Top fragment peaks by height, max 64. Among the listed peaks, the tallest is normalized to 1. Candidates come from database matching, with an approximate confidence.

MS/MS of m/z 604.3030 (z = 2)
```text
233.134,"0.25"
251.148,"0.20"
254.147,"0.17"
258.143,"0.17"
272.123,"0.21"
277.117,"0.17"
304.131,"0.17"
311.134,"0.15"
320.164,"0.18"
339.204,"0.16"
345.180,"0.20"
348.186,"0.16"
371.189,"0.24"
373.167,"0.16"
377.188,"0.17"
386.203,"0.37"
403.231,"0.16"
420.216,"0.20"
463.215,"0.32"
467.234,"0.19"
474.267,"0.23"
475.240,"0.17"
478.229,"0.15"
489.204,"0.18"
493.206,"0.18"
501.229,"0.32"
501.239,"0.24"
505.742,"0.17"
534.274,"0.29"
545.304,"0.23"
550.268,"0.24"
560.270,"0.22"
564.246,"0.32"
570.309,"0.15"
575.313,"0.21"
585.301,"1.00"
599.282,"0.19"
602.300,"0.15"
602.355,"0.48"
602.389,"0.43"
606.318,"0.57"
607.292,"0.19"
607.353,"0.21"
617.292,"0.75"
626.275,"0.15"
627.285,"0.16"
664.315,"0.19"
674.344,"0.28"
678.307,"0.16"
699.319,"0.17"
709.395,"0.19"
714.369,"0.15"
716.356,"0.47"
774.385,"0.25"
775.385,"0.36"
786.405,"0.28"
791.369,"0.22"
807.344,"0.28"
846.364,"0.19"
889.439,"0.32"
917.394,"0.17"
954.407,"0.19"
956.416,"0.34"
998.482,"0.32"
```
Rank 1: SFSAVVGPN[+0.9840]GSGK (confidence 55%)
Fragment matches:
```text
233.134,"0.25" = n/a
251.148,"0.20" = n/a
254.147,"0.17" = n/a
258.143,"0.17" = n/a
272.123,"0.21" = y6-NH3++
277.117,"0.17" = n/a
304.131,"0.17" = b3-H2O
311.134,"0.15" = n/a
320.164,"0.18" = n/a
339.204,"0.16" = n/a
345.180,"0.20" = n/a
348.186,"0.16" = y4
371.189,"0.24" = n/a
373.167,"0.16" = n/a
377.188,"0.17" = n/a
386.203,"0.37" = n/a
403.231,"0.16" = n/a
420.216,"0.20" = n/a
463.215,"0.32" = y5
467.234,"0.19" = n/a
474.267,"0.23" = n/a
475.240,"0.17" = n/a
478.229,"0.15" = n/a
489.204,"0.18" = n/a
493.206,"0.18" = n/a
501.229,"0.32" = n/a
501.239,"0.24" = n/a
505.742,"0.17" = n/a
534.274,"0.29" = n/a
545.304,"0.23" = n/a
550.268,"0.24" = n/a
560.270,"0.22" = y6
564.246,"0.32" = n/a
570.309,"0.15" = n/a
575.313,"0.21" = n/a
585.301,"1.00" = n/a
599.282,"0.19" = y7-H2O
602.300,"0.15" = n/a
602.355,"0.48" = n/a
602.389,"0.43" = n/a
606.318,"0.57" = n/a
607.292,"0.19" = n/a
607.353,"0.21" = n/a
617.292,"0.75" = y7
626.275,"0.15" = n/a
627.285,"0.16" = n/a
664.315,"0.19" = n/a
674.344,"0.28" = n/a
678.307,"0.16" = n/a
699.319,"0.17" = y8-NH3
709.395,"0.19" = n/a
714.369,"0.15" = n/a
716.356,"0.47" = y8
774.385,"0.25" = n/a
775.385,"0.36" = n/a
786.405,"0.28" = n/a
791.369,"0.22" = n/a
807.344,"0.28" = n/a
846.364,"0.19" = n/a
889.439,"0.32" = n/a
917.394,"0.17" = n/a
954.407,"0.19" = n/a
956.416,"0.34" = n/a
998.482,"0.32" = n/a
```

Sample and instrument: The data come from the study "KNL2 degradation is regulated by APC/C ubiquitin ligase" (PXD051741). The material is from Arabidopsis thaliana. Experimental condition: extract: IgG bead affinity purification, in-gel tryptic digest. Proteolysis: trypsin. Measured on maXis.